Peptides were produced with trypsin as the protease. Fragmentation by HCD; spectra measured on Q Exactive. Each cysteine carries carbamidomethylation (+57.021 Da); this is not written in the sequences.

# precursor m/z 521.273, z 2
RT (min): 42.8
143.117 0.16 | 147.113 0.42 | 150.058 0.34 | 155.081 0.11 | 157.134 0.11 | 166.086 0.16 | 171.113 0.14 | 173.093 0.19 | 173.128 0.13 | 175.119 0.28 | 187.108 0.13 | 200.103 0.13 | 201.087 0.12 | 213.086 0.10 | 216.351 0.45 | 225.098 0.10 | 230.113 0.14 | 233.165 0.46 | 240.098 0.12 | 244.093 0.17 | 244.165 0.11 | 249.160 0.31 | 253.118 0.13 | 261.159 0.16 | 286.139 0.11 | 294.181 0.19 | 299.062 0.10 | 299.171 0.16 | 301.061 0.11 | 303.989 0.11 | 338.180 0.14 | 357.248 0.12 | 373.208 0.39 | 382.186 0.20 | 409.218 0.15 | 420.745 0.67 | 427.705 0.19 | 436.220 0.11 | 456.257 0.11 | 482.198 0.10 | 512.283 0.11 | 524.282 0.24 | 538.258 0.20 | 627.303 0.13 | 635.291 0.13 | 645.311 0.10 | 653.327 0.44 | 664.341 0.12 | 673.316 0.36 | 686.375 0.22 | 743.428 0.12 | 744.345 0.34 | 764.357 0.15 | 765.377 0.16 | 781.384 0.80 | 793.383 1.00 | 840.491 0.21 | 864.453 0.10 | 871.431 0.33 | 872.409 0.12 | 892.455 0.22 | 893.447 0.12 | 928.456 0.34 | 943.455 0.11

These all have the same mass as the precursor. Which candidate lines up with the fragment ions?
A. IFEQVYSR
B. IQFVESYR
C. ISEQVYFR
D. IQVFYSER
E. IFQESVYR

Choice E (IFQESVYR). b and y ions matched in the spectrum: 5 for A, 4 for B, 2 for C, 2 for D and 7 for E.

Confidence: 99%
Peak assignments:
y1	175.119
a2	233.165
b2	261.159
y2	338.180
y6-H2O 2+	382.186
y4	524.282
y5	653.327
y6-NH3	764.357
y6	781.384
y7	928.456